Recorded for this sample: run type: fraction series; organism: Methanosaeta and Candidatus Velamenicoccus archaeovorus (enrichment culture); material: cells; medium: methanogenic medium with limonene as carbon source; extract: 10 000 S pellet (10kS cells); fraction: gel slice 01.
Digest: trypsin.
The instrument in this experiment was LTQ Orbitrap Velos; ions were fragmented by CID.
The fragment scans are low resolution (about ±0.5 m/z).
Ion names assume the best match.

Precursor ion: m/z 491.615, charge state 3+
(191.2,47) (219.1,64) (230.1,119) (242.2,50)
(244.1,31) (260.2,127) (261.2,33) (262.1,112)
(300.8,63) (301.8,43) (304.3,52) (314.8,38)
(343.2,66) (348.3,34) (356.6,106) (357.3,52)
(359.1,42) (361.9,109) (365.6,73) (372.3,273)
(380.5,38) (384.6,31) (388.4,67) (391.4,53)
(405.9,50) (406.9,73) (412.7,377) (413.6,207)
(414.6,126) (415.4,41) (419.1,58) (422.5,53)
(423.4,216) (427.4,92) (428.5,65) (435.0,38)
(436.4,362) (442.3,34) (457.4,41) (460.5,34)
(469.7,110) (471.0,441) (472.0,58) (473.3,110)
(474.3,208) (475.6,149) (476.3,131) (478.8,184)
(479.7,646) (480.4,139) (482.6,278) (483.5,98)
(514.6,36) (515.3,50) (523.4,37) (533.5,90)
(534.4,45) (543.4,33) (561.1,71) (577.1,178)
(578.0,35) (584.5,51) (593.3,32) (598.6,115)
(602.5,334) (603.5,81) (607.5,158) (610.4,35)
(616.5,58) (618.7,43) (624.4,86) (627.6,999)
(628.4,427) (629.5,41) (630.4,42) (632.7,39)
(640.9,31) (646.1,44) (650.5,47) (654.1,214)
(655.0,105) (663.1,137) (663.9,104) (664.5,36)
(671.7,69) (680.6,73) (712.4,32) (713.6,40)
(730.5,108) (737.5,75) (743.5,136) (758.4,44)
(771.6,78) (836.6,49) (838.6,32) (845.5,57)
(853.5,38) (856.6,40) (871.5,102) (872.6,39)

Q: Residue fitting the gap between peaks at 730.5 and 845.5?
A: Difference 115.0, in line with aspartate (D) (residue mass 115.0).

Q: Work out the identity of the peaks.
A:
y2: 260.2
y3: 388.4
y5: 602.5
y6: 730.5
y7: 845.5
y7++: 423.4
y8++: 479.7
b3: 357.3
b5: 515.3
b7: 743.5
b7++: 372.3
b8: 871.5
b8++: 436.4
y8-H2O++: 471.0
b8-H2O++: 427.4
b11-H2O++: 598.6
b11++ or y11-H2O++: 607.5
y5 isotope: 603.5
b8 isotope: 872.6

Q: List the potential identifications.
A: IKDASIDQLTQIK (very high, 99%)